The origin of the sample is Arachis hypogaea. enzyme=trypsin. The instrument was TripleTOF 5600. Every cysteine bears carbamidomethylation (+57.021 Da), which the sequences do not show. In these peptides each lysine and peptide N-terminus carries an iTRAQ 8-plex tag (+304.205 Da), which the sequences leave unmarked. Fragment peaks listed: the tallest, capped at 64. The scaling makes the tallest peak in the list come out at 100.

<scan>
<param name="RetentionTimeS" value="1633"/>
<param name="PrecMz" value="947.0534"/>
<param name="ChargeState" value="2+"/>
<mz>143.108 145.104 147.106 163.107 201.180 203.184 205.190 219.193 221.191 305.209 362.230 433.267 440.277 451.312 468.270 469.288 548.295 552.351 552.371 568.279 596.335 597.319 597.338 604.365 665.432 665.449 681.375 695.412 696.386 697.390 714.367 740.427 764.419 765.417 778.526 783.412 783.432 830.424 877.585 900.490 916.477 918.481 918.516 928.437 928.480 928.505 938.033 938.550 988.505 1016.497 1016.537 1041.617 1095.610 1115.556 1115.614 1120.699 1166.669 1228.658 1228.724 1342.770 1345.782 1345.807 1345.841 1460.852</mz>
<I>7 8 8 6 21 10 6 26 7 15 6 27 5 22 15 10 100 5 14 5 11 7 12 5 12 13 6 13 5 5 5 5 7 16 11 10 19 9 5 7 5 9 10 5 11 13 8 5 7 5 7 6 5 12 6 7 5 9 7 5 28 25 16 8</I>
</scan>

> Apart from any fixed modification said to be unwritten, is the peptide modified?
Negative.

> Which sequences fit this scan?
QDPQGWVILTK
ID confidence: 99%
Could also be: nothing close

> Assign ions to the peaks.
tag ion = 305.209 | b1 = 433.267 | y1 = 451.312 | b2 = 548.295 | y7-NH3++ = 552.351 | y2 = 552.371 | y3 = 665.449 | y4 = 778.526 | b5 = 830.424 | y5 = 877.585 | parent-H2O++ = 938.033 | parent-NH3++ = 938.550 | a6 = 988.505 | b6 = 1016.497 | b7 = 1115.556 | y7 = 1120.699 | b8 = 1228.658 | y9 = 1345.807 | y10 = 1460.852

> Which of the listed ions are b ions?
b1, b2, b5, b6, b7 and b8.

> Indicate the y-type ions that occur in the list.
y1, y2, y3, y4, y5, y7, y9 and y10.

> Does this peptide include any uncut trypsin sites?
None present.

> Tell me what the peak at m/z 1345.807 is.
It is y9 at m/z 1345.807: the last 9 residues (PQGWVILTK), charge 1+.